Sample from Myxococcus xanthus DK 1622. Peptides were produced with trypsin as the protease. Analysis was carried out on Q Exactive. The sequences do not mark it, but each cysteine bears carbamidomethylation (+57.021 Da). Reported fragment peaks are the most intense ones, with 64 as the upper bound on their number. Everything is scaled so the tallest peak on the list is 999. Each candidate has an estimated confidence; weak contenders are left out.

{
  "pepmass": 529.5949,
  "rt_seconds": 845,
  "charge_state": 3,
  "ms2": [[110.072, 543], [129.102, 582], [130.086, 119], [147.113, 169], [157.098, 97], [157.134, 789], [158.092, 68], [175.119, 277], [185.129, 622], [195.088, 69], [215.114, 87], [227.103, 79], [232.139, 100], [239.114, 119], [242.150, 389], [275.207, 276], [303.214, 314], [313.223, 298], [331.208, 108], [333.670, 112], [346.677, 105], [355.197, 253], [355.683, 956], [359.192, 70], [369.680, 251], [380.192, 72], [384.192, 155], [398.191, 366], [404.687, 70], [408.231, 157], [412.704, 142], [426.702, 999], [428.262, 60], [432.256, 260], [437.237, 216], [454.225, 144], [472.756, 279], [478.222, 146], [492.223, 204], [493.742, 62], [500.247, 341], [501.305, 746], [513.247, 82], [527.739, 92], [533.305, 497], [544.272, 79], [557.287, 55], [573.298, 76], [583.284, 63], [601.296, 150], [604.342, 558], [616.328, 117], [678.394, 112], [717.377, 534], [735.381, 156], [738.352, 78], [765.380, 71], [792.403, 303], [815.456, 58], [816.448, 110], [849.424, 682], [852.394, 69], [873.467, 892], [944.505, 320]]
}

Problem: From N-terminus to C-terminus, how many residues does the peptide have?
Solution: The peptide is 15 residues long.

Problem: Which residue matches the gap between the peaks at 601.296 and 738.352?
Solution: Gap 137.056: histidine (H), residue mass 137.059.

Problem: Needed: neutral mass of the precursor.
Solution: 1585.763 Da; that is (m/z − 1.00728) times 3.

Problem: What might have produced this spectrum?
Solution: {"LDRDTHGGMATTVGR": "very high"}

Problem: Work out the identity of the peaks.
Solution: 426.702: b8 2+; 849.424: y9; 129.102: int. VG-CO; 604.342: y6; 110.072: imm H; 717.377: y7-H2O; 533.305: y5; 398.191: b7 2+; 500.247: b4; 792.403: y8; 175.119: y1; 432.256: y4; 369.680: b6 2+; 492.223: b9 2+; 735.381: y7; 601.296: b5; 239.114: int. TH; 331.208: y3; 232.139: y2; 157.098: int. VG; 527.739: b10 2+; 215.114: y2-NH3; 544.272: y11 2+; 738.352: b6; 573.298: a5; 359.192: y7-H2O 2+; 195.088: int. HG; 852.394: b8; 158.092: y1-NH3; 583.284: b5-H2O; 493.742: y10 2+

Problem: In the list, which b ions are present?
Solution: b4, b5, b6, b7, b8, b9 and b10.

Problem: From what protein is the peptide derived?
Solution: aspartate-semialdehyde dehydrogenase (asd, Q1D7W5), residues 306 to 320.

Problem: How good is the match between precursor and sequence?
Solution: We calculate m/z 529.5950, so the error is -0.1 ppm.